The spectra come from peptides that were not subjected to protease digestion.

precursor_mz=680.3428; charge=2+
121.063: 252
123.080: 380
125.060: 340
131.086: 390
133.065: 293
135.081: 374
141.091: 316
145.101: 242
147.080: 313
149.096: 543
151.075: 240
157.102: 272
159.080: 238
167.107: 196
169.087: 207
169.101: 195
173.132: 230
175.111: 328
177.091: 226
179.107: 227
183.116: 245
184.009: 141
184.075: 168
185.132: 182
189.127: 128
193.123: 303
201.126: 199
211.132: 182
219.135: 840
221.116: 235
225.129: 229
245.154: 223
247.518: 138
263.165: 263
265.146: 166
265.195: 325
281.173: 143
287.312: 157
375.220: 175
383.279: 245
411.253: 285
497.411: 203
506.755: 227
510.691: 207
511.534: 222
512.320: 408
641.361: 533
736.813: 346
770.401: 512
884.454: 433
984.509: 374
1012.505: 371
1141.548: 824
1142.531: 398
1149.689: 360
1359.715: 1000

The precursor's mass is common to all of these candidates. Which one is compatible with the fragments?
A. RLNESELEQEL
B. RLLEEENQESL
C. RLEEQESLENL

RLLEEENQESL, listed as B.

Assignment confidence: almost certain, 99%
Interpreted peaks:
y2-H2O	201.13
y2	219.14
b3	383.28
b8^2	506.76
b4	512.32
b5	641.36
b6	770.40
b7	884.45
a8	984.51
b8	1012.51
b9	1141.55